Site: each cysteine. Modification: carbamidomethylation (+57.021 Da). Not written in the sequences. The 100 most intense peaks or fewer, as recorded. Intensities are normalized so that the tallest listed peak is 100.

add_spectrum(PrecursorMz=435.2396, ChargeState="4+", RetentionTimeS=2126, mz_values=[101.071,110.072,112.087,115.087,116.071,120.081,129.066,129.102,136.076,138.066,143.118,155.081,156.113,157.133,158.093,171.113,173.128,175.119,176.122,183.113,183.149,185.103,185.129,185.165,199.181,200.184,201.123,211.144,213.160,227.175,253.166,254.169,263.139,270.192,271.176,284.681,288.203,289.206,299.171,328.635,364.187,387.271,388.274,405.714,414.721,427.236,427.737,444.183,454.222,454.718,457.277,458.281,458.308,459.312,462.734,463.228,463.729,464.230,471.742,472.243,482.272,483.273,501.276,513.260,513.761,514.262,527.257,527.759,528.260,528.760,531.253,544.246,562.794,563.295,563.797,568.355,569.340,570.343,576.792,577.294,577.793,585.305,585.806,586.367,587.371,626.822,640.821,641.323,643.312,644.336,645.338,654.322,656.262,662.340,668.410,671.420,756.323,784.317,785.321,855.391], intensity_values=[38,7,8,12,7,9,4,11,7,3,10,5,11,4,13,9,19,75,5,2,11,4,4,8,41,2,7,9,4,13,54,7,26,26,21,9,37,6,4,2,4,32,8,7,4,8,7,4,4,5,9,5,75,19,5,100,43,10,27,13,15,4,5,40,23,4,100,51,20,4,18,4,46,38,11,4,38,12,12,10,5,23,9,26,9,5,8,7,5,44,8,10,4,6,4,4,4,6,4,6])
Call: LRPDGDRDQVQAVIR (confidence 0.99)
Monoisotopic mass: 1736.9282 Da | Error: +0.6 ppm | Residues the ladder does not order: L1-R2, P3-D4, G5-D6
Peak labels: imm. Q 101.071, imm. R-NH3 112.087, AV-CO internal 143.118, y1-NH3 158.093, AV internal 171.113, y1 175.119, y1 iso1 176.122, VI-CO internal 185.165, VI internal 213.160, b2-NH3 253.166, b2-NH3 iso1 254.169, b2 270.192, y2-NH3 271.176, y2 288.203, y2 iso1 289.206, VQA internal 299.171, y3 387.271, y3 iso1 388.274, b7++ 405.714, DGDR internal 444.183, b8-H2O++ 454.222, b8-NH3++ 454.718, y4 458.308, y4 iso1 459.312, b8++ 463.228, b8++ iso1 463.729, b8++ iso2 464.230, b4 482.272, b4 iso1 483.273, b9++ 527.257, b9++ iso1 527.759, b9++ iso2 528.260, b9++ iso3 528.760, y5-NH3 569.340, y5-NH3 iso1 570.343, b10++ 576.792, b10++ iso1 577.294, b10++ iso2 577.793, y5 586.367, y5 iso1 587.371, b11++ 640.821, b11++ iso1 641.323, b6 654.322, PDGDRD internal 656.262, y6-NH3 668.410

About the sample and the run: The sample originates from Synechococcus elongatus PCC 7942 = FACHB-805. Isolated thylakoid membranes digested in-solution with trypsin (Rapigest, ammonium bicarbonate), C18 StageTip desalting; nanoLC-MS/MS on a Q Exactive in data-dependent top-10 mode; label-free quantification in Progenesis QI. Conditions of this sample: strain: PCC 7942; material: isolated thylakoid membranes; genotype: wild type; medium: BG11; treatment: growth light (40 µmol photons m-2 s-1); time: 14 days. enzyme=trypsin. The instrument was Q Exactive.